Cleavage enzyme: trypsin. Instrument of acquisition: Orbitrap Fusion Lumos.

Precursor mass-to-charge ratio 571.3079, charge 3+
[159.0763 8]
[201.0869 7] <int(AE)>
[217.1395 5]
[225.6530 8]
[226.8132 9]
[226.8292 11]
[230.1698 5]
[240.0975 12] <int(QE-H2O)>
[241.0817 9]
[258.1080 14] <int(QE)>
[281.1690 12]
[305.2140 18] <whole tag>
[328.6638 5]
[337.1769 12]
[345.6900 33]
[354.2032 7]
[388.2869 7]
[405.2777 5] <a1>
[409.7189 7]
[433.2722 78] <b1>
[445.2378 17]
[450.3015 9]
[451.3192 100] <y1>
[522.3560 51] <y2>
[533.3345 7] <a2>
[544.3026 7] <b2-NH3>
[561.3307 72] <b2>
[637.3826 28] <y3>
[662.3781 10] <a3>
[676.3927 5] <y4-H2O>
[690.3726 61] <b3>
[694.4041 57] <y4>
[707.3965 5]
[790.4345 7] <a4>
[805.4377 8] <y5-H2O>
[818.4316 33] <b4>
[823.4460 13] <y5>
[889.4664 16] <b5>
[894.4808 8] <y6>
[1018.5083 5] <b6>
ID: (+304.21)-QQEQAEGN(+0.98)AK(+304.21) - 0.99
Error: -0.9 ppm
Bonds covered: 9 of 9
Protein match: Peptidyl-prolyl cis-trans isomerase (fkpA, Q6MK44)
Species: Bdellovibrio bacteriovorus
Order not shown by the fragments: none